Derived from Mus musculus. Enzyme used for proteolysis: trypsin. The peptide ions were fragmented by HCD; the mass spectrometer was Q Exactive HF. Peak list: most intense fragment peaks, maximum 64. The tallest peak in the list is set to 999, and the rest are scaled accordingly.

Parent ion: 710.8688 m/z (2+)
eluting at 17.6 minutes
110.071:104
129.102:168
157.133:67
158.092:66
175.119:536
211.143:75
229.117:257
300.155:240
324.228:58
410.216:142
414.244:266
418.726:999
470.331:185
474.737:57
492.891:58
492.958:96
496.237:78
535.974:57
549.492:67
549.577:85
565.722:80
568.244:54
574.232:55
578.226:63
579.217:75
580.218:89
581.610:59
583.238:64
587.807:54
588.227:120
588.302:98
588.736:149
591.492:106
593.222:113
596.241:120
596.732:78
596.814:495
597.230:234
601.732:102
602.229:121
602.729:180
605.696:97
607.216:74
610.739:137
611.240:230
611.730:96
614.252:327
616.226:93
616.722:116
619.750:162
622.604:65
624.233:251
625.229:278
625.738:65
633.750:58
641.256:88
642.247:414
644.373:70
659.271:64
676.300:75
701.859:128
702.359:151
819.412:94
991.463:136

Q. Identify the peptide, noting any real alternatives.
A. LDAIGDHERPAAR (confident)

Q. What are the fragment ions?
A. {"110.071": "Imm-H", "158.092": "y1-NH3", "175.119": "y1", "229.117": "b2", "300.155": "b3", "410.216": "y7-NH3^2", "414.244": "y4", "418.726": "y7^2", "496.237": "y9-NH3^2", "587.807": "y11-H2O^2", "588.302": "b11^2", "596.814": "y11^2", "701.859": "prec-H2O^2", "702.359": "prec-NH3^2", "819.412": "y7-NH3", "991.463": "y9-NH3"}

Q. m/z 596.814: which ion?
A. The annotation at m/z 596.814 is y11^2, which stands for the last 11 residues (AIGDHERPAAR), charge 2+.

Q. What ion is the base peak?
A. mz=418.726; ion=y7^2; description=the last 7 residues (HERPAAR), charge 2+

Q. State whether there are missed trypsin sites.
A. No, none.